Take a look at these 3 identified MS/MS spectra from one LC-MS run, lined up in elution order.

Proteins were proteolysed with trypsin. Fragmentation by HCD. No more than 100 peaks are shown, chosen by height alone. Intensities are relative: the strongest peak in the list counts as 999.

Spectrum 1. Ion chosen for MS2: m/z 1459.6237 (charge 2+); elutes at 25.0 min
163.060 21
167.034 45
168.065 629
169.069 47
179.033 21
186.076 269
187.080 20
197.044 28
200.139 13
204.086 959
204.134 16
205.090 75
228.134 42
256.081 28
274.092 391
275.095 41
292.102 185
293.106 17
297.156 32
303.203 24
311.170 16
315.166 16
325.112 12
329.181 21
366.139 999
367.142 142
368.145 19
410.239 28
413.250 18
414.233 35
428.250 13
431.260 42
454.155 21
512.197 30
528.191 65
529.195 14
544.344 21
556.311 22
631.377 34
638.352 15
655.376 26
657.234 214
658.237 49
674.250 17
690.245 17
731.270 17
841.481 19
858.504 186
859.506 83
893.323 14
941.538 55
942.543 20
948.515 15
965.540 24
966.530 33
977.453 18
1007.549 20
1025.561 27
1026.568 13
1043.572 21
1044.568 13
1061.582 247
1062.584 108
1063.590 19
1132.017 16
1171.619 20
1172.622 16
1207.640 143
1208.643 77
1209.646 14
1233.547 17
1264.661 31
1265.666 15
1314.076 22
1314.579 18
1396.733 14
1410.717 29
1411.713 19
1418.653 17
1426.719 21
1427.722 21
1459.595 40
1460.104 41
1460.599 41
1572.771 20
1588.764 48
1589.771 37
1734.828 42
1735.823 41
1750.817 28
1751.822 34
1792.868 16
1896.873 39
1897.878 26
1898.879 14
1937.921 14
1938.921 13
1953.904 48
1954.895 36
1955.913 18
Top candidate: N[Glycan:HexNAc4Hex5Fuc1NeuAc1]LSIQVGK
Posterior probability: 90%
PTMs: an N-glycan of composition HexNAc4Hex5Fuc1NeuAc1 on N1 | Formula: C116H196N16O69 | Mass error: +0.3 ppm | Bond coverage: 5 of 7 | Precursor neutral mass: 2917.233 Da
Fragment assignments:
mz,ion
168.065,oxonium HexNAc-2H2O
169.069,oxonium HexNAc-2H2O iso1
186.076,oxonium HexNAc-H2O
187.080,oxonium HexNAc-H2O iso1
200.139,a2
204.086,oxonium HexNAc
204.134,y2
205.090,oxonium HexNAc iso1
228.134,b2
274.092,oxonium NeuAc-H2O
275.095,oxonium NeuAc-H2O iso1
292.102,oxonium NeuAc
293.106,oxonium NeuAc iso1
297.156,b3-H2O
303.203,y3
311.170,int. SIQ-H2O
315.166,b3
329.181,int. SIQ
366.139,oxonium HexHexNAc
367.142,oxonium HexHexNAc iso1
368.145,oxonium HexHexNAc iso2
410.239,b4-H2O
413.250,y4-H2O
414.233,y4-NH3
428.250,b4
431.260,y4
512.197,oxonium HexHexNAcFuc
528.191,oxonium Hex2HexNAc
529.195,oxonium Hex2HexNAc iso1
544.344,y5
556.311,b5
631.377,y6
638.352,b6-NH3
655.376,b6
657.234,oxonium HexHexNAcNeuAc
658.237,oxonium HexHexNAcNeuAc iso1
858.504,Y0
859.506,Y0 iso1
1061.582,Y1
1062.584,Y1 iso1
1063.590,Y1 iso2
1207.640,Y1+Fuc
1208.643,Y1+Fuc iso1
1209.646,Y1+Fuc iso2
1264.661,Y2
1265.666,Y2 iso1
1410.717,Y2+Fuc
1411.713,Y2+Fuc iso1
1426.719,Y3
1427.722,Y3 iso1
1588.764,Y4
1589.771,Y4 iso1
1750.817,Y5
1751.822,Y5 iso1

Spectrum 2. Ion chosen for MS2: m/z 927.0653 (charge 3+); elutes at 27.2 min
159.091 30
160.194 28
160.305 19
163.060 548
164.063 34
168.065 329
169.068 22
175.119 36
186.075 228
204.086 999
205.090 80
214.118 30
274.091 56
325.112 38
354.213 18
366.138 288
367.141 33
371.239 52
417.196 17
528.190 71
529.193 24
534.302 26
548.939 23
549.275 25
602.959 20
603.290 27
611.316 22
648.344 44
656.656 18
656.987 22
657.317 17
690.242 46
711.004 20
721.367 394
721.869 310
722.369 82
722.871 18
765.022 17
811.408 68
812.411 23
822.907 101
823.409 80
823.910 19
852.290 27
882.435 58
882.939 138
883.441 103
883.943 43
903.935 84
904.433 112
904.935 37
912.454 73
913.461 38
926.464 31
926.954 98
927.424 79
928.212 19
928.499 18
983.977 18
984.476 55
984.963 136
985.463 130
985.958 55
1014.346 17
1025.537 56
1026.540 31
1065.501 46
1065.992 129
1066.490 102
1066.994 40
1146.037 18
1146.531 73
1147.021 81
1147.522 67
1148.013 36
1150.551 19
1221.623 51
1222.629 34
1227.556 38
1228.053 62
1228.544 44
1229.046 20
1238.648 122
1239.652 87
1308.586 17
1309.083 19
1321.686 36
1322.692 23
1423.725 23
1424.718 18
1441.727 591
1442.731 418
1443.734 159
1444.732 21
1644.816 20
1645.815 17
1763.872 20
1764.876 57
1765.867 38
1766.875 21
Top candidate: VNITYNYPVR carrying about 1541 Da of N-glycan of unsettled composition
Posterior probability: 90%
Precursor neutral mass: 2778.174 Da
Fragment assignments:
mz,ion
168.065,oxonium HexNAc-2H2O
169.068,oxonium HexNAc-2H2O iso1
175.119,y1
186.075,oxonium HexNAc-H2O
204.086,oxonium HexNAc
205.090,oxonium HexNAc iso1
214.118,b2
354.213,y3-NH3
366.138,oxonium HexHexNAc
367.141,oxonium HexHexNAc iso1
371.239,y3
528.190,oxonium Hex2HexNAc
529.193,oxonium Hex2HexNAc iso1
534.302,y4
548.939,Y2+++
549.275,Y2+++ iso1
602.959,Y3+++
603.290,Y3+++ iso1
648.344,y5
721.367,Y1++
721.869,Y1++ iso1
722.369,Y1++ iso2
722.871,Y1++ iso3
811.408,y6
812.411,y6 iso1
822.907,Y2++
823.409,Y2++ iso1
823.910,Y2++ iso2
903.935,Y3++
904.433,Y3++ iso1
904.935,Y3++ iso2
912.454,y7
913.461,y7 iso1
984.963,Y4++
985.463,Y4++ iso1
985.958,Y4++ iso2
1025.537,y8
1026.540,y8 iso1
1065.992,Y5++
1066.490,Y5++ iso1
1066.994,Y5++ iso2
1238.648,Y0
1239.652,Y0 iso1
1441.727,Y1
1442.731,Y1 iso1
1443.734,Y1 iso2
1444.732,Y1 iso3
1644.816,Y2
1645.815,Y2 iso1

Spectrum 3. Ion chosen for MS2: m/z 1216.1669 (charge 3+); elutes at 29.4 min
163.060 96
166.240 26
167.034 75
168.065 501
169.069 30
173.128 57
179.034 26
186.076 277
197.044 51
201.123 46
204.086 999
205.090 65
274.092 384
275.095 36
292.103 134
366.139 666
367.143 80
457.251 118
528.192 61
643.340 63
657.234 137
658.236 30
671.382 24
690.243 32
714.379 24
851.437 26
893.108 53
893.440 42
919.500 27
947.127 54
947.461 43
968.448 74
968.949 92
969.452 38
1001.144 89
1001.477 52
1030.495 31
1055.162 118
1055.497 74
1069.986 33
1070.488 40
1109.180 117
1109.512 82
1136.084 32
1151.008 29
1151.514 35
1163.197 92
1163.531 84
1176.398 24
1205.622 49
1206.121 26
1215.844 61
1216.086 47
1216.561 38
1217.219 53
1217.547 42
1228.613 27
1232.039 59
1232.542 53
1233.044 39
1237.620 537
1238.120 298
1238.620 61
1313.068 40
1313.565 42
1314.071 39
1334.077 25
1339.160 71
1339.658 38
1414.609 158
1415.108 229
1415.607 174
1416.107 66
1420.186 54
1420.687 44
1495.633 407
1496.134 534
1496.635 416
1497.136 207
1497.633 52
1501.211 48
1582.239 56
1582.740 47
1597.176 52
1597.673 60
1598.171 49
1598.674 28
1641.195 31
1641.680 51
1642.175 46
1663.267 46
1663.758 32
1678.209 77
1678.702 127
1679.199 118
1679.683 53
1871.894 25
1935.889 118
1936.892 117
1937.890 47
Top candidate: SFM[Oxidation]VN[Glycan:HexNAc4Hex5NeuAc1]WTHAPGNVEK
Posterior probability: 90%
PTMs: oxidation on M3 and an N-glycan of composition HexNAc4Hex5NeuAc1 on N5 | Formula: C150H232N26O76S | Mass error: -0.6 ppm | Bond coverage: 3 of 14 | Precursor neutral mass: 3645.479 Da
Fragment assignments:
mz,ion
168.065,oxonium HexNAc-2H2O
169.069,oxonium HexNAc-2H2O iso1
186.076,oxonium HexNAc-H2O
204.086,oxonium HexNAc
205.090,oxonium HexNAc iso1
274.092,oxonium NeuAc-H2O
275.095,oxonium NeuAc-H2O iso1
292.103,oxonium NeuAc
366.139,oxonium HexHexNAc
367.143,oxonium HexHexNAc iso1
528.192,oxonium Hex2HexNAc
643.340,y6
657.234,oxonium HexHexNAcNeuAc
658.236,oxonium HexHexNAcNeuAc iso1
714.379,y7
851.437,y8
968.448,Y1++
968.949,Y1++ iso1
969.452,Y1++ iso2
1069.986,Y2++
1070.488,Y2++ iso1
1151.008,Y3++
1151.514,Y3++ iso1
1232.039,Y4++
1232.542,Y4++ iso1
1233.044,Y4++ iso2
1313.068,Y5++
1313.565,Y5++ iso1
1314.071,Y5++ iso2
1935.889,Y1
1936.892,Y1 iso1
1937.890,Y1 iso2